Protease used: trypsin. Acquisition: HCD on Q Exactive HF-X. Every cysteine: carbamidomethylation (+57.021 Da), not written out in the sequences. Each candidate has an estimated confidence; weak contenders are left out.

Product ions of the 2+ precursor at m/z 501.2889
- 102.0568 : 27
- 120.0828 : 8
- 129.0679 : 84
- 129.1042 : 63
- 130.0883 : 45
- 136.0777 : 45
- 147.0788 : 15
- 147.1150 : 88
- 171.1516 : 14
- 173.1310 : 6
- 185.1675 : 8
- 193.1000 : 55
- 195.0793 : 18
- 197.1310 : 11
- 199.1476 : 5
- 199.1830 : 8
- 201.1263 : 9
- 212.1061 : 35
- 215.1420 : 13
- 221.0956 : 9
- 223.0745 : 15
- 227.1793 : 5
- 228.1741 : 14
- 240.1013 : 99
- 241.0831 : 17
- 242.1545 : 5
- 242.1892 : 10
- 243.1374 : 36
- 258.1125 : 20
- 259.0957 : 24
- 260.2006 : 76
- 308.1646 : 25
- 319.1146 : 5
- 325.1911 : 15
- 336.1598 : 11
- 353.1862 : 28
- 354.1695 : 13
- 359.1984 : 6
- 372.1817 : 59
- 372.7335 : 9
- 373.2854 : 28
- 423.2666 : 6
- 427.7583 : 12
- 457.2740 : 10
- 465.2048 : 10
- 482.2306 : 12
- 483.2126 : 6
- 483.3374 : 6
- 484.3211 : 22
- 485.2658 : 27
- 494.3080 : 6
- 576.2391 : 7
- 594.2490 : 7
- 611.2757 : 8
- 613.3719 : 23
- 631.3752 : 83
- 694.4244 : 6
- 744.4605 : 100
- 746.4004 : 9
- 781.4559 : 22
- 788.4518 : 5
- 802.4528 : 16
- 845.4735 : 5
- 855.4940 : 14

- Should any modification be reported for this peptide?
  Nope.

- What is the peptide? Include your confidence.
  - EQLEEIIK [98%]

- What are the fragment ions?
  - 102.0568: a1+
- 129.1042: y1-H2O+
- 130.0883: y1-NH3+
- 147.1150: y1+
- 199.1830: internal II-CO
- 215.1420: internal LE-CO
- 227.1793: internal II
- 240.1013: b2-H2O+
- 241.0831: b2-NH3+
- 242.1545: internal QL
- 242.1892: y2-H2O+
- 243.1374: internal LE
- 258.1125: b2+
- 259.0957: internal EE
- 260.2006: y2+
- 353.1862: b3-H2O+
- 354.1695: b3-NH3+
- 372.1817: internal LEE
- 372.7335: y6++
- 373.2854: y3+
- 427.7583: y7-H2O++
- 482.2306: b4-H2O+
- 483.2126: b4-NH3+
- 484.3211: y4-H2O+
- 485.2658: internal LEEI
- 611.2757: b5-H2O+
- 631.3752: y5+
- 744.4605: y6+
- 855.4940: y7-NH3+

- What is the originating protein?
  Thioredoxin (trxA, A0A2R8A1R7, Carnobacterium divergens), residues 93 to 100.

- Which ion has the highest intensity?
  The peak at m/z 744.4605 comes from y6+, that is, the last 6 residues (LEEIIK), charge 1+.

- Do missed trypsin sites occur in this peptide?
  No, none.